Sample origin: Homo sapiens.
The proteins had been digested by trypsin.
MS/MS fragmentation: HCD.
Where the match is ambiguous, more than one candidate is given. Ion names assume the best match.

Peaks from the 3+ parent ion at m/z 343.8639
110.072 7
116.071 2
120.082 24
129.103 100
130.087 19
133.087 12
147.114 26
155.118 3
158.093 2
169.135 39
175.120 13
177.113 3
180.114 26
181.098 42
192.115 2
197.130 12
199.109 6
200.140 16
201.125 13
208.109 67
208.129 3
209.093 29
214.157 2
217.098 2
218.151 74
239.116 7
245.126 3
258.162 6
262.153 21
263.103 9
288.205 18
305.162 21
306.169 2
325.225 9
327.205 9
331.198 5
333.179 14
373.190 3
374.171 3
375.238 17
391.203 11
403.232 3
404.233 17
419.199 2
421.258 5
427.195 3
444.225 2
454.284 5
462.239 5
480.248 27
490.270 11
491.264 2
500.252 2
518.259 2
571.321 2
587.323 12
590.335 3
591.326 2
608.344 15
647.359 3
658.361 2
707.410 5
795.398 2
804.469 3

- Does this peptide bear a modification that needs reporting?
  No, nothing to report.

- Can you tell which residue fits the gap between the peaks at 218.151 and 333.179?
  That is a gap of 115.028, so it matches aspartate (D) (residue mass 115.027).

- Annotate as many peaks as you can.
  imm. F at 120.082, y1-H2O at 129.103, y1-NH3 at 130.087, y1 at 147.114, int. PV-CO at 169.135, int. PV at 197.130, y2-H2O at 200.140, y2-NH3 at 201.125, b2-H2O at 208.109, b2-NH3 at 209.093, y2 at 218.151, int. FD at 263.103, b3-H2O at 305.162, int. PVK at 325.225, y3 at 333.179, int. KFD at 391.203, b4-H2O at 404.233, y4-H2O at 462.239, y4 at 480.248, int. VKFD at 490.270, int. PVKFD at 587.323, y5-H2O at 590.335, y5 at 608.344, int. PVKFDA at 658.361, y6 at 707.410, y7 at 804.469

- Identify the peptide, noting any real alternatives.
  {"QPPVKFDAK": "confident, 99%"}